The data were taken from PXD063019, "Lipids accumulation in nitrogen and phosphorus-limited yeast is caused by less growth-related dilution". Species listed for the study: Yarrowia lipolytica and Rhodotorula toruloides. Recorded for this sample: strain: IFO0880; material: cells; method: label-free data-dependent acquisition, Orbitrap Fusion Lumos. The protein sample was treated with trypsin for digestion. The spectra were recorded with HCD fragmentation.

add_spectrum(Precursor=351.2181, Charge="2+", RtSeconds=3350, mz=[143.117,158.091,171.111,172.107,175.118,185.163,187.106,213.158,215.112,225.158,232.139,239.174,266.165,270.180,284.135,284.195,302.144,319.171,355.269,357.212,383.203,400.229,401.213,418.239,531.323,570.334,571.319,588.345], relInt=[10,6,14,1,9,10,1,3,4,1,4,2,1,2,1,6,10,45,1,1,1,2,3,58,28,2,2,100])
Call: LGLVSGR (confidence 0.99)
Chemical formula: C30H56N10O9; Calculated mass: 700.4232 Da; Mass error: -2.2 ppm; Intensity explained: 98%; Bond coverage: 6 of 6; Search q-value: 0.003; Precursor neutral mass: 700.422 Da
Fragment ions: 143.117 (a2), 158.091 (y1-NH3), 171.111 (b2), 175.118 (y1), 185.163 (int. LV-CO), 187.106 (int. VS), 213.158 (int. LV), 215.112 (y2-NH3), 232.139 (y2), 266.165 (y5 2+), 270.180 (int. GLV), 284.195 (b3), 302.144 (y3-NH3), 319.171 (y3), 357.212 (int. GLVS), 400.229 (y4-H2O), 401.213 (y4-NH3), 418.239 (y4), 531.323 (y5), 570.334 (y6-H2O), 571.319 (y6-NH3), 588.345 (y6)